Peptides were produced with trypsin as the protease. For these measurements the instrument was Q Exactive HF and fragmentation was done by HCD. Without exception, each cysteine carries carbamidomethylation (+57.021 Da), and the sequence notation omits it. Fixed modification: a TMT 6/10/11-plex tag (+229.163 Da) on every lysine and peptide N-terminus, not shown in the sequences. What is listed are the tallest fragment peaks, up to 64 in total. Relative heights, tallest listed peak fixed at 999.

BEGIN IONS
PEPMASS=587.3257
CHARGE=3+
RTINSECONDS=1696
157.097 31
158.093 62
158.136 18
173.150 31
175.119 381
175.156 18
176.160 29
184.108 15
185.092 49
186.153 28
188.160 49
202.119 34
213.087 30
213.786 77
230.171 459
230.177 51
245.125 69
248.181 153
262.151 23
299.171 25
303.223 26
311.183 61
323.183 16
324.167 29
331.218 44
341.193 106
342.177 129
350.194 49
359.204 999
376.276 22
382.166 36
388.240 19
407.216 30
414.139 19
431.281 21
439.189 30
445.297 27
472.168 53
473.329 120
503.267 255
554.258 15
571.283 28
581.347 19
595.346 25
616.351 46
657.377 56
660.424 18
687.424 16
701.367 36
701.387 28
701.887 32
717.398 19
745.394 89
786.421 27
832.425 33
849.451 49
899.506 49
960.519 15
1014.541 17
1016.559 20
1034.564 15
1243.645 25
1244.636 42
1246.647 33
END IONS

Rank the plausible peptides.
TGDLESKPDPSR
Reliability: 0.99

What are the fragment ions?
157.097 -> internal PS-CO; 158.093 -> y1-NH3; 175.119 -> y1; 185.092 -> internal PS; 213.087 -> internal PD; 230.171 -> cleaved tag; 245.125 -> y2-NH3; 262.151 -> y2; 303.223 -> a1; 331.218 -> b1; 341.193 -> y3-H2O; 342.177 -> y3-NH3; 359.204 -> y3; 388.240 -> b2; 445.297 -> internal SK; 503.267 -> b3; 554.258 -> y5-NH3; 571.283 -> y5; 595.346 -> b7 2+; 616.351 -> b4; 657.377 -> internal SKPD; 687.424 -> internal LESK; 701.387 -> b9 2+; 701.887 -> b9 2+ isotope; 717.398 -> a5; 745.394 -> b5; 832.425 -> b6

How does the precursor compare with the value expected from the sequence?
We calculate m/z 587.3245, so the error is +2.0 ppm.

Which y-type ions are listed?
y1, y2, y3 and y5.

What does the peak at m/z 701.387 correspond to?
The ion b9 2+ accounts for m/z 701.387: the first 9 residues (TGDLESKPD), charge 2+.

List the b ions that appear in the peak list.
b1, b2, b3, b4, b5, b6, b7 and b9.